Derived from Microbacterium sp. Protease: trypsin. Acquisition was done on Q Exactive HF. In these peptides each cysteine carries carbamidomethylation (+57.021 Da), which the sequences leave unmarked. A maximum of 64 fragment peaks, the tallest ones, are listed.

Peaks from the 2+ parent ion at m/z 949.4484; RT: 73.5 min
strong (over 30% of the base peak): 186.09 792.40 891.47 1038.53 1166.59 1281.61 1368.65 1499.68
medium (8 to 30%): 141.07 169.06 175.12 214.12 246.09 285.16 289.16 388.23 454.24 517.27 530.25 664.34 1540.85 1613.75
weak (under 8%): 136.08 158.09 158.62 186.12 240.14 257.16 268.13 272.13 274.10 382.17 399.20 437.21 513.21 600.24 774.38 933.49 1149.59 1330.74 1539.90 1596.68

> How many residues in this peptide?
16 residues long.

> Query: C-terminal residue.
It is arginine (R).

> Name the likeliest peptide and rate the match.
1. ANVNMSDQFVQFEVNR (0.99)

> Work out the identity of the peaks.
a(2) 158.09; b(2)-17 169.06; y(1) 175.12; b(2) 186.09; int. NV 214.12; int. NM 246.09; a(3) 257.16; b(3)-17 268.13; y(2)-17 272.13; b(3) 285.16; y(2) 289.16; b(4)-17 382.17; y(3) 388.23; b(4) 399.20; b(5)-17 513.21; y(4) 517.27; b(5) 530.25; b(6)-17 600.24; y(5) 664.34; y(6)-18 774.38; y(6) 792.40; y(7) 891.47; y(8) 1038.53; y(9)-17 1149.59; y(9) 1166.59; y(10) 1281.61; y(11) 1368.65; y(12) 1499.68; y(13) 1613.75